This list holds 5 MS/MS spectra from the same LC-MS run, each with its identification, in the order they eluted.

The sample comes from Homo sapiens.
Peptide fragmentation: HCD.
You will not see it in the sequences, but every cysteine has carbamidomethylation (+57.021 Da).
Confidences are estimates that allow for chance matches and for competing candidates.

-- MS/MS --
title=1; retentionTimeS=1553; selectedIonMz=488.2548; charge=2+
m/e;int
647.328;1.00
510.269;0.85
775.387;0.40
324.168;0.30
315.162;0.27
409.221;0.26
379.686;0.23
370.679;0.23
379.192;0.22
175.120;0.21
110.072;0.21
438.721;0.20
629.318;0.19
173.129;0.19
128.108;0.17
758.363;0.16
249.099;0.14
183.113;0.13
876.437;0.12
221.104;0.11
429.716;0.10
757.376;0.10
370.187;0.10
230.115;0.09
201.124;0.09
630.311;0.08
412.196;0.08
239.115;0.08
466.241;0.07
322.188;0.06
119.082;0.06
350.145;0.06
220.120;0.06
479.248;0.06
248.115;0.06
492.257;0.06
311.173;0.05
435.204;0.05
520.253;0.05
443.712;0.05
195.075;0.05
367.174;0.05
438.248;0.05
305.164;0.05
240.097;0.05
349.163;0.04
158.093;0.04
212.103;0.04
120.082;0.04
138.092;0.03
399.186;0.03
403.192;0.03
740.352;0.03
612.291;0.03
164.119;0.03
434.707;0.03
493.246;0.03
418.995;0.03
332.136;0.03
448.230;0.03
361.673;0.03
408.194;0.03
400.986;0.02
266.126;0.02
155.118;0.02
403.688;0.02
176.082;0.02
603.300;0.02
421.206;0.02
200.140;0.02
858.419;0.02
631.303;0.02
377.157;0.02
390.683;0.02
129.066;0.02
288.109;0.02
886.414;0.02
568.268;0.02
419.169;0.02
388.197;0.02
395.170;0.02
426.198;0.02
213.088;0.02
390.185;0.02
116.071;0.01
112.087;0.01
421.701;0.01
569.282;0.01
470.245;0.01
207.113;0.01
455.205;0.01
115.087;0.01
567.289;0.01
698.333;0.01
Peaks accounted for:
175.120	y1 +R
322.188	y2 +F
409.221	y3 +S
510.269	y4 +T
647.328	y5 +H
324.168	y5++
775.387	y6 +Q
388.197	y6++
876.437	y7 +T
438.721	y7++
201.124	b2 +VT
466.241	b4 +QH
567.289	b5 +T
158.093	y1-NH3
305.164	y2-NH3
492.257	y4-H2O
493.246	y4-NH3
629.318	y5-H2O
315.162	y5-H2O++
757.376	y6-H2O
758.363	y6-NH3
379.192	y6-H2O++
379.686	y6-NH3++
858.419	y7-H2O
429.716	y7-H2O++
183.113	b2-H2O
311.173	b3-H2O
448.230	b4-H2O
173.129	a2
438.248	a4
479.248	prec-H2O++
212.103	internal TQ-H2O
221.104	internal HT-H2O
230.115	internal TQ
239.115	internal HT
266.126	internal QH
349.163	internal TQH-H2O
367.174	internal TQH
110.072	imm(H)
112.087	imm(R-NH3)
120.082	imm(F)
Candidate sequences:
1. VTQHTSFR (very high, 99%)
PTMs: none
Taxon: Homo sapiens
Order not shown by the fragments: none

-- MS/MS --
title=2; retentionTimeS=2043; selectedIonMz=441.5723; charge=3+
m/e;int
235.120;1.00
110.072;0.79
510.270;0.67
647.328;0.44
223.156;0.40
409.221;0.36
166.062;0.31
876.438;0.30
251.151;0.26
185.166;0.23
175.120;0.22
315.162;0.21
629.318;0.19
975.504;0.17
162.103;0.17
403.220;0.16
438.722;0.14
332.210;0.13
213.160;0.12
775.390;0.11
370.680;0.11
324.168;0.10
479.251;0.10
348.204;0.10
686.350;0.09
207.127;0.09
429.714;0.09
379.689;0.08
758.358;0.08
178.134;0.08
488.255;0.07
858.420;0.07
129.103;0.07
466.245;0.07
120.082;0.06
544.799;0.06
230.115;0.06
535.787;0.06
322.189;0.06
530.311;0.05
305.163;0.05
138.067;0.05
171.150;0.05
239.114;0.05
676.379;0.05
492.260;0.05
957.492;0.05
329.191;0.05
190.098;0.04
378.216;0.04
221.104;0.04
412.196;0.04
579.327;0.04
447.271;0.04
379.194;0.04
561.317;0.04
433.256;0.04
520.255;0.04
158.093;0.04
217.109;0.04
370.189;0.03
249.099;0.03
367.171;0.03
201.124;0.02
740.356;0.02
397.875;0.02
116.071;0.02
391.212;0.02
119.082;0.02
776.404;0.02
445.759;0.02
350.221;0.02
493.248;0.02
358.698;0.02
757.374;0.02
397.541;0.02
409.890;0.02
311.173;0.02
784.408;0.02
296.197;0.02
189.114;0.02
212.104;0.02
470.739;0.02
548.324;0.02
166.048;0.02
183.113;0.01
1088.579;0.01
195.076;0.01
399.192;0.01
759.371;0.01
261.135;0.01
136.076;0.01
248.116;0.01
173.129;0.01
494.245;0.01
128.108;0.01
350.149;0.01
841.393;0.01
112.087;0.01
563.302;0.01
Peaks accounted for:
175.120	y1 +R
322.189	y2 +F
409.221	y3 +S
510.270	y4 +T
647.328	y5 +H
324.168	y5++
775.390	y6 +Q
876.438	y7 +T
438.722	y7++
975.504	y8 +V
488.255	y8++
1088.579	y9 +I
544.799	y9++
235.120	b2 +PH
348.204	b3 +I
447.271	b4 +V
548.324	b5 +T
676.379	b6 +Q
158.093	y1-NH3
305.163	y2-NH3
391.212	y3-H2O
492.260	y4-H2O
629.318	y5-H2O
315.162	y5-H2O++
757.374	y6-H2O
758.358	y6-NH3
379.194	y6-H2O++
379.689	y6-NH3++
858.420	y7-H2O
429.714	y7-H2O++
957.492	y8-H2O
479.251	y8-H2O++
217.109	b2-H2O
530.311	b5-H2O
207.127	a2
173.129	internal VT-CO
183.113	internal VT-H2O
185.166	internal IV-CO
201.124	internal VT
212.104	internal TQ-H2O
213.160	internal IV
221.104	internal HT-H2O
223.156	internal HI-CO
230.115	internal TQ
239.114	internal HT
251.151	internal HI
350.221	internal HIV
367.171	internal TQH
466.245	internal VTQH
110.072	imm(H)
112.087	imm(R-NH3)
120.082	imm(F)
Candidate sequences:
1. PHIVTQHTSFR (very high, 99%)
PTMs: none
Taxon: Homo sapiens
Order not shown by the fragments: P1-H2

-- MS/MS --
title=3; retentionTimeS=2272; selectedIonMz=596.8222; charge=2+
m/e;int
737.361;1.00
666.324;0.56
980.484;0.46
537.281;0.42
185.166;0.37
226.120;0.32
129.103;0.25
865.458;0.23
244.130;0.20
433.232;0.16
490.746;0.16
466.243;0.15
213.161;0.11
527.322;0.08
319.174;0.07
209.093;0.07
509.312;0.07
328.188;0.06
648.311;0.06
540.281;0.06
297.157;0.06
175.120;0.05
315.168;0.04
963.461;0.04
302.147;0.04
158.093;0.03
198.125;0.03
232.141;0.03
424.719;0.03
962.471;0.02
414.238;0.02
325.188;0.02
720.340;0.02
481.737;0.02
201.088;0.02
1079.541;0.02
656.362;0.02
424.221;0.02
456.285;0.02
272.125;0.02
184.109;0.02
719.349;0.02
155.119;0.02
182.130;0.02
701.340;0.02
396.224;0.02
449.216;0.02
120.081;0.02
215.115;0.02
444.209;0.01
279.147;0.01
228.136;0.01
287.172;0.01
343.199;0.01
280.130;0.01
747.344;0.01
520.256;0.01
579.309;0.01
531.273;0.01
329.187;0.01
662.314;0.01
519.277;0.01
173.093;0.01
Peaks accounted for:
175.120	y1 +R
232.141	y2 +G
319.174	y3 +S
466.243	y4 +F
537.281	y5 +A
666.324	y6 +E
737.361	y7 +A
865.458	y8 +K
433.232	y8++
980.484	y9 +D
490.746	y9++
540.281	y10++ +V
213.161	b2 +LV
328.188	b3 +D
456.285	b4 +K
527.322	b5 +A
656.362	b6 +E
158.093	y1-NH3
215.115	y2-NH3
302.147	y3-NH3
449.216	y4-NH3
520.256	y5-NH3
648.311	y6-H2O
719.349	y7-H2O
720.340	y7-NH3
424.719	y8-NH3++
962.471	y9-H2O
963.461	y9-NH3
481.737	y9-H2O++
531.273	y10-H2O++
509.312	b5-H2O
185.166	a2
173.093	internal AE-CO
201.088	internal AE
244.130	internal DK
272.125	internal AEA
315.168	internal DKA
343.199	internal VDK
414.238	internal VDKA
444.209	internal DKAE
120.081	imm(F)
Candidate sequences:
1. LVDKAEAFSGR (very high, 99%)
PTMs: none
Taxon: Homo sapiens
Order not shown by the fragments: none

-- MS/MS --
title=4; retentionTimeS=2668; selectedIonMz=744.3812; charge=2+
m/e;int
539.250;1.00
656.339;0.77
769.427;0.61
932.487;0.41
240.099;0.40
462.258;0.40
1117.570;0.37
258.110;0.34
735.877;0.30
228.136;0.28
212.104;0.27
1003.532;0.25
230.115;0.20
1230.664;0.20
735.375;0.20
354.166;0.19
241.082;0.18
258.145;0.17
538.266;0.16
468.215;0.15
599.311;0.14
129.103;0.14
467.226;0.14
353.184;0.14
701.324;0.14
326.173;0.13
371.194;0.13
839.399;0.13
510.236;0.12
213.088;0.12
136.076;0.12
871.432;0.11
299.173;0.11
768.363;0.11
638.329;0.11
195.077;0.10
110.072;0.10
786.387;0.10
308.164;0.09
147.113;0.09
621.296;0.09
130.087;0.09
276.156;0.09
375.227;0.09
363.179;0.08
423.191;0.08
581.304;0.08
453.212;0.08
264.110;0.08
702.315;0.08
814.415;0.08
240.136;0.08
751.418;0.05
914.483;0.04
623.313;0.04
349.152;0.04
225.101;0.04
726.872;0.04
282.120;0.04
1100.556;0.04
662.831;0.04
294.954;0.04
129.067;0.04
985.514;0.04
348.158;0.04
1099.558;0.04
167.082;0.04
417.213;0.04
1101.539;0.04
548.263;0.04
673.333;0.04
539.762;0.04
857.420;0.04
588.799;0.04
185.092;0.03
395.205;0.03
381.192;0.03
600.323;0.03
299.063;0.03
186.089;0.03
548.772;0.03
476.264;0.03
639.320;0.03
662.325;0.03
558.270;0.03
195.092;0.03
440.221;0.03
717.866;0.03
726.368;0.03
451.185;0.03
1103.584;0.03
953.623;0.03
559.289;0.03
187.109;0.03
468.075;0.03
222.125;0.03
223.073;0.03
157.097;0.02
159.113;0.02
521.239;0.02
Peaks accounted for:
147.113	y1 +K
276.156	y2 +E
375.227	y3 +V
462.258	y4 +S
599.311	y5 +H
656.339	y6 +G
769.427	y7 +I
932.487	y8 +Y
1003.532	y9 +A
1117.570	y10 +N
559.289	y10++
1230.664	y11 +I
258.110	b2 +QE
371.194	b3 +I
129.103	y1-H2O
130.087	y1-NH3
258.145	y2-H2O
581.304	y5-H2O
638.329	y6-H2O
639.320	y6-NH3
751.418	y7-H2O
914.483	y8-H2O
985.514	y9-H2O
1099.558	y10-H2O
240.099	b2-H2O
241.082	b2-NH3
353.184	b3-H2O
354.166	b3-NH3
467.226	b4-H2O
468.215	b4-NH3
538.266	b5-H2O
539.250	b5-NH3
701.324	b6-H2O
702.315	b6-NH3
814.415	b7-H2O
871.432	b8-H2O
548.263	b10-H2O++
662.325	b12-H2O++
230.115	a2
735.375	prec-H2O++
735.877	prec-NH3++
159.113	internal SV-CO
186.089	internal NA
187.109	internal SV
225.101	internal HS
228.136	internal IN
264.110	internal GHS-H2O
282.120	internal GHS
299.173	internal INA
349.152	internal NAY
381.192	internal GHSV
395.205	internal IGHS
453.212	internal HSVE
110.072	imm(H)
136.076	imm(Y)
662.831	b12-H2O++ 13C
1100.556	y10-H2O 13C
Candidate sequences:
1. QEINAYIGHSVEK (very high, 99%)
PTMs: none
Taxon: Homo sapiens
Order not shown by the fragments: Q1-E2

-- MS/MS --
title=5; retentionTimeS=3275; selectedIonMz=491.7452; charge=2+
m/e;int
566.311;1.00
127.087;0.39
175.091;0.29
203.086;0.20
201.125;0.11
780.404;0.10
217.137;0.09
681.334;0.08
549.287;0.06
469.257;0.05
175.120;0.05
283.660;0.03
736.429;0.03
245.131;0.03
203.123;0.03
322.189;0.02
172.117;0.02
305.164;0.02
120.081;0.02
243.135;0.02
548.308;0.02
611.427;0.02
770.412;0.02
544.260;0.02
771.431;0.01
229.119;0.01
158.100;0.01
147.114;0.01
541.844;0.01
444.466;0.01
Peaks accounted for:
175.120	y1 +R
322.189	y2 +F
469.257	y3 +F
566.311	y4 +P
283.660	y4++
681.334	y5 +D
780.404	y6 +V
203.086	b2 +AM
305.164	y2-NH3
549.287	y4-NH3
175.091	a2
217.137	internal PF-CO
245.131	internal PF
120.081	imm(F)
Candidate sequences:
1. AMVDPFFR (very high, 99%)
PTMs: none
Taxon: Homo sapiens
Order not shown by the fragments: A1-M2